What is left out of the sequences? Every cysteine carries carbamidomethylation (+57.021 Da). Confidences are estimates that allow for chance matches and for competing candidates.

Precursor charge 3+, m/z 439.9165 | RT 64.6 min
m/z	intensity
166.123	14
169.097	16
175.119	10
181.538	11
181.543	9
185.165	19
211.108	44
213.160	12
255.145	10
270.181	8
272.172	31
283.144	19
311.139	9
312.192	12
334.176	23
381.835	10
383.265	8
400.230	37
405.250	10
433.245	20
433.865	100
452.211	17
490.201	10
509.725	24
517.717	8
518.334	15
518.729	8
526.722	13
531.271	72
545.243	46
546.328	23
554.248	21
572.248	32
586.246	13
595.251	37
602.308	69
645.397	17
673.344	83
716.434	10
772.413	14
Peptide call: VLYGLVAAMQPR
Conf.: 0.99
Chemical formula: C60H100N16O15S; Calculated mass: 1316.7275 Da; Precursor mass error: +0.1 ppm; Cleavages seen: 9 of 11; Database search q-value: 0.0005; Protein's organism: Homo sapiens; Precursor neutral mass: 1316.728 Da; Termini: one end was not made by the enzyme
Assigned peaks:
- y6, 673.344
- y4, 531.271
- y5, 602.308
- y3, 400.230
- y2, 272.172
- int. LYG, 334.176
- b5, 546.328
- b4, 433.245
- a2, 185.165
- b6, 645.397
- a5, 518.334
- y7, 772.413
- b2, 213.160
- y2-NH3, 255.145
- a4, 405.250
- y1, 175.119
- b7, 716.434
- int. GLV, 270.181

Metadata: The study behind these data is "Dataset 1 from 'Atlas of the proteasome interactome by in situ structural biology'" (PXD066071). Species: Homo sapiens. In situ photo-crosslinking (SDA, UV) of HCT116 cells with a tagged proteasome subunit, followed by pull-down and crosslinking mass spectrometry to map proteasome interactions. These runs are size-exclusion fractions of enriched crosslinked peptides from the 26S proteasome, measured with a BoxCar method. Sample conditions: treatment: in situ SDA crosslinking with UV; fraction: SEC fraction 10. The protease used was trypsin. Measured on Orbitrap Eclipse.